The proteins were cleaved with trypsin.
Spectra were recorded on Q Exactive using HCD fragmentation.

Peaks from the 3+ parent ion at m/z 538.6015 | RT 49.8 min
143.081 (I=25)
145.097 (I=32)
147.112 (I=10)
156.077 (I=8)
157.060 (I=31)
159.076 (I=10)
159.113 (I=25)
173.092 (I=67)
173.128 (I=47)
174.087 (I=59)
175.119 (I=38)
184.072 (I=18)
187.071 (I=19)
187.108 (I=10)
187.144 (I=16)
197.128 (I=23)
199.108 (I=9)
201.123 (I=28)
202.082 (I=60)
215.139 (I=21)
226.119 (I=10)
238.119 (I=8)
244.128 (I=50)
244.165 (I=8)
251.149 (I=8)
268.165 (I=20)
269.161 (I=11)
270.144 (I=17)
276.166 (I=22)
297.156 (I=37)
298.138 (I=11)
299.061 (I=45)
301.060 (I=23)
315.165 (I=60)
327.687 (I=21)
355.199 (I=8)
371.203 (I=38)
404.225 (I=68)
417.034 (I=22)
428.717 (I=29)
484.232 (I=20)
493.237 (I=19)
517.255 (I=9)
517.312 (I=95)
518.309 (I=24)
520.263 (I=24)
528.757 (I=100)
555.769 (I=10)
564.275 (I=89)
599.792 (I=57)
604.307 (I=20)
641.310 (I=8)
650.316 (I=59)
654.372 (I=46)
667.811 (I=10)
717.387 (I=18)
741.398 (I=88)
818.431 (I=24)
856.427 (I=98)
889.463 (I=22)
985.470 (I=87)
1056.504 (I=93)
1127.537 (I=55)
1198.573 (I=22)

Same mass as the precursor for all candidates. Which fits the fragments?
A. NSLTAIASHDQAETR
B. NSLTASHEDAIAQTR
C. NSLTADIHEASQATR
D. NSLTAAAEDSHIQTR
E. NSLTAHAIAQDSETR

The answer is D, NSLTAAAEDSHIQTR. Matched fragment ions of the b and y series: 10 for A, 10 for B, 9 for C, 21 for D and 9 for E.

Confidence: very high
What each peak is: 143.081 int(AA), 145.097 int(TA-CO), 173.092 int(TA), 173.128 int(SL-CO), 174.087 a2+, 175.119 y1+, 184.072 b2-H2O+, 187.144 int(LT-CO), 197.128 int(LT-H2O), 201.123 int(SL), 202.082 b2+, 215.139 int(LT), 226.119 int(TAA-H2O), 244.128 int(TAA), 251.149 int(HI), 276.166 y2+, 297.156 b3-H2O+, 298.138 b3-NH3+, 315.165 b3+, 327.687 y5++, 371.203 y6++, 404.225 y3+, 428.717 y7++, 484.232 y8-H2O++, 493.237 y8++, 517.312 y4+, 528.757 y9++, 564.275 y10++, 599.792 y11++, 641.310 y12-H2O++, 650.316 y12++, 654.372 y5+, 741.398 y6+, 856.427 y7+, 985.470 y8+, 1056.504 y9+, 1127.537 y10+, 1198.573 y11+